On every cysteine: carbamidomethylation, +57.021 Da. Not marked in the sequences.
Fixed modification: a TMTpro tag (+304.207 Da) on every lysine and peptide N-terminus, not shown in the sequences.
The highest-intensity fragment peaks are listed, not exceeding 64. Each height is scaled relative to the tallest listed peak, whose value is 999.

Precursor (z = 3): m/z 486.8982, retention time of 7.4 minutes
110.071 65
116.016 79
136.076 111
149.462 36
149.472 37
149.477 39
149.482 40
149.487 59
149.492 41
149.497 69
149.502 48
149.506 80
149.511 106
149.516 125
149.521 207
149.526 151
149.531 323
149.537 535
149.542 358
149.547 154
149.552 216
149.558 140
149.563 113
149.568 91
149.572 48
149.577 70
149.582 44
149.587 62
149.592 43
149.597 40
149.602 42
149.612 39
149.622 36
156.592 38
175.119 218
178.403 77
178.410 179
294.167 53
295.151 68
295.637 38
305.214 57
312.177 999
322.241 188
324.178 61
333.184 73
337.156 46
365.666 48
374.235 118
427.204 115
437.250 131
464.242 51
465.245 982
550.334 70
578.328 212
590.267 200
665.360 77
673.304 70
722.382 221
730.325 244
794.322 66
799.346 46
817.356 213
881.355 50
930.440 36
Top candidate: CLSGM(+15.99)YDHR 0.99
Calculated monoisotopic mass: 1457.6716 Da; Intensity explained: 50%; Bond coverage: 8 of 8; Source protein: Heterogeneous nuclear ribonucleoprotein F (HNRNPF, P52597); Taxon: Homo sapiens; Precursor neutral mass: 1457.673 Da; Cleavage: one end was not made by the enzyme
Assigned peaks:
ion	m/z
y1	175.119
y2	312.177
y2(2+)	156.592
y3	427.204
y4	590.267
y4(2+)	295.637
y6	794.322
y7	881.355
b1	465.245
b2	578.328
b3	665.360
b4	722.382
y2-H2O	294.167
y2-NH3	295.151
y5-CH4SO	673.304
y6-CH4SO	730.325
y7-CH4SO	817.356
y8-CH4SO	930.440
a1	437.250
a2	550.334
imm. H	110.071
imm. Y	136.076
cleaved tag	305.214

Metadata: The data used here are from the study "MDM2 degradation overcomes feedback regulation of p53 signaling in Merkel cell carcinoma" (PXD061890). Organism of origin: Homo sapiens. Digestion protease: trypsin. MS/MS on Orbitrap Fusion Lumos, fragmentation by HCD.